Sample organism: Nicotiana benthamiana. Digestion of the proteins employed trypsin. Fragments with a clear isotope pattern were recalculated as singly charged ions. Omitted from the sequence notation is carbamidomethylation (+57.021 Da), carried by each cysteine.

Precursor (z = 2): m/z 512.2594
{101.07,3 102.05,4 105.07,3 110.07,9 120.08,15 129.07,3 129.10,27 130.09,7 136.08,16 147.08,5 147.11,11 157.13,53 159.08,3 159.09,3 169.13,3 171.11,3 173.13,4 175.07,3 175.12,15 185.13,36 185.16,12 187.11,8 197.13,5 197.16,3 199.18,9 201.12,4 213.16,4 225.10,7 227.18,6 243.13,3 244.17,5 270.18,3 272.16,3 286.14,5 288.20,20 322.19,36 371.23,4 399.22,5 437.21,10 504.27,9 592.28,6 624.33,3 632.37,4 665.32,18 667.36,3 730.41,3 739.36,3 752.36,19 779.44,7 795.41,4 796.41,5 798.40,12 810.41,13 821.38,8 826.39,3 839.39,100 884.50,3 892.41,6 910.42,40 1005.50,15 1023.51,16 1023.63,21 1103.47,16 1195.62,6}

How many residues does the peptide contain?
The peptide has 9 residues.

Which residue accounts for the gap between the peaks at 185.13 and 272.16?
With a residue mass of 87.03, serine (S) matches the gap of 87.03.

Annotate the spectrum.
y1 (175.12) | y2 (322.19) | y3 (437.21) | y5 (665.32) | y6 (752.36) | y7 (839.39) | y8 (910.42) | b2 (185.13) | b3 (272.16) | y7-H2O (821.38) | y8-H2O (892.41) | a2 (157.13) | a3 (244.17) | prec (1023.51) | int. SS-CO (147.08) | int. AS (159.08) | int. SL-CO (173.13) | int. SS (175.07) | int. SL (201.12) | imm. F (120.08)

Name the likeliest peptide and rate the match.
LASSLDN(deam)FR [very high, 99%]